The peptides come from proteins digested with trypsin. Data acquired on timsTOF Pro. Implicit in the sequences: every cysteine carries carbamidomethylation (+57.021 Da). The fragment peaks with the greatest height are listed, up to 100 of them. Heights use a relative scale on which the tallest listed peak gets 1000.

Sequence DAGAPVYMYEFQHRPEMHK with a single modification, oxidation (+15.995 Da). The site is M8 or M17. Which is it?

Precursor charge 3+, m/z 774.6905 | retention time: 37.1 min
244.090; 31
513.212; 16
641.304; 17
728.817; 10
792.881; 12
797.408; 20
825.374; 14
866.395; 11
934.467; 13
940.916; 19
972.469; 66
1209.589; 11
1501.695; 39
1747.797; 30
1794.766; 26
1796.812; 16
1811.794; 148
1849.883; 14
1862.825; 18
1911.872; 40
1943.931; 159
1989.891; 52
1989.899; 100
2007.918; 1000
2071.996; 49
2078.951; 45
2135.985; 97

With the modification on M8 there is a fit to y5 at 641.304, y6 at 797.408 and y11 at 1501.695; with it on M17 there is not. So it is M8: DAGAPVYM(ox)YEFQHRPEMHK.

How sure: 99%
Assigned peaks: y5 = 641.30; y6 = 797.41; y7 = 934.47; y9 = 1209.59; y11 = 1501.70; y13 = 1811.79; y15 = 2007.92; y16 = 2078.95; y17 = 2135.99; b3 = 244.09; y13-CH4SO = 1747.80; y13-NH3 = 1794.77; y15-H2O = 1989.90